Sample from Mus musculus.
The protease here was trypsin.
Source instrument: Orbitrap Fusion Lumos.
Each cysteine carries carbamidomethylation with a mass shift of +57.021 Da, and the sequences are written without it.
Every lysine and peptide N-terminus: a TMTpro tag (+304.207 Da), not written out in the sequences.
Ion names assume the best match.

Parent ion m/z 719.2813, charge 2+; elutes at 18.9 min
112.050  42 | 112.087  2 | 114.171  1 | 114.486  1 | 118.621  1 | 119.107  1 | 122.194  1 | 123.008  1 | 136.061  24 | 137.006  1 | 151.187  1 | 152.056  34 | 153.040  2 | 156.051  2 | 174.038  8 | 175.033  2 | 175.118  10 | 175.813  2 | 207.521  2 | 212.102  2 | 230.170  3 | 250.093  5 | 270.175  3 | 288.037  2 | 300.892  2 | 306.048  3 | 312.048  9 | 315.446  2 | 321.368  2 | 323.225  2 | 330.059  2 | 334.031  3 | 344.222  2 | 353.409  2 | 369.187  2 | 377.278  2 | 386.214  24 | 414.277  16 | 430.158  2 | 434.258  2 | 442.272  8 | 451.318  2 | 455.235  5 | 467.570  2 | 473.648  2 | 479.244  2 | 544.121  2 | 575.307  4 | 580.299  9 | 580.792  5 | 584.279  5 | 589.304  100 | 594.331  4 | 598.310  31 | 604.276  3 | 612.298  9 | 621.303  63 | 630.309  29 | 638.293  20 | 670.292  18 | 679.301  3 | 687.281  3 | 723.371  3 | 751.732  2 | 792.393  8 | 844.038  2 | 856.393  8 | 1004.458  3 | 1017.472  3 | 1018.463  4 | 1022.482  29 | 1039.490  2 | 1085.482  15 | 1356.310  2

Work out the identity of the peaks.
175.12 -> y1 +R, 386.21 -> y3 +PN, 442.27 -> b1 +H, 589.30 -> b2 +M(ox), 369.19 -> y3-NH3, 455.24 -> y4-H3PO4, 584.28 -> y5-H3PO4, 414.28 -> a1, 670.29 -> precursor-H3PO4++, 687.28 -> precursor-CH4SO++, 112.09 -> R-NH3 immonium

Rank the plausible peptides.
HM(ox)S(ph)ES(ph)PNR
Estimated confidence: almost certain, 99%
Next best: n/a

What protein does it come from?
Peptidyl-prolyl cis-trans isomerase G (Ppig, A2AR02), residues 409 to 416.